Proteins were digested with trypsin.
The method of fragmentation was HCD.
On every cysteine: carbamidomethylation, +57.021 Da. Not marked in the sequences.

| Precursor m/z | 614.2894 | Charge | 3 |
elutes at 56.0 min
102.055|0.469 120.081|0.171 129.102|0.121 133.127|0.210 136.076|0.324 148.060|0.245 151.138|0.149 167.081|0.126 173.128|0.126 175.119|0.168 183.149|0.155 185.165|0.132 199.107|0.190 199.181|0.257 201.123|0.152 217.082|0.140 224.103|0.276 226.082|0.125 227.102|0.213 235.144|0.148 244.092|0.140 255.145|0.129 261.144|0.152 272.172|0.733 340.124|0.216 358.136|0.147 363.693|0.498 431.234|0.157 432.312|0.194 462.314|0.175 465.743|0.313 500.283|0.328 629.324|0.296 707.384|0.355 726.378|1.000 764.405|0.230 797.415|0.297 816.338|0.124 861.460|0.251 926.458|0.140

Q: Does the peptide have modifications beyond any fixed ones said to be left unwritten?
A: No modifications to list.

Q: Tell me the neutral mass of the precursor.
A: That works out to 1839.846 Da: (m/z − 1.00728) × 3.

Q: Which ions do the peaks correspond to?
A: y1 +R at 175.119, y2 +P at 272.172, y4 +VE at 500.283, y5 +E at 629.324, y6 +P at 726.378, y6 2+ at 363.693, y7 +A at 797.415, y8 +E at 926.458, b2 +EN at 244.092, b3 +N at 358.136, b7 at 816.338, y2-NH3 at 255.145, b2-H2O at 226.082, b3-H2O at 340.124, a1 at 102.055, internal-IS-CO at 173.128, internal-PE-CO at 199.107, internal-IS at 201.123, internal-SE at 217.082, internal-PE at 227.102

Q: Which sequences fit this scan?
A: {"ENNISEEVEAPEVEPR": 0.99}

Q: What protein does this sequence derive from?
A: mRNA (2'-O-methyladenosine-N(6)-)-methyltransferase (PCIF1, Q9H4Z3), residues 385 to 400.

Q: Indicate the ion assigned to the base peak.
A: What appears at m/z 726.378 is y6, namely the last 6 residues (PEVEPR), charge 1+.

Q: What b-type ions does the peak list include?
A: b2, b3 and b7.

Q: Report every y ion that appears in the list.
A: y1, y2, y4, y5, y6, y7 and y8.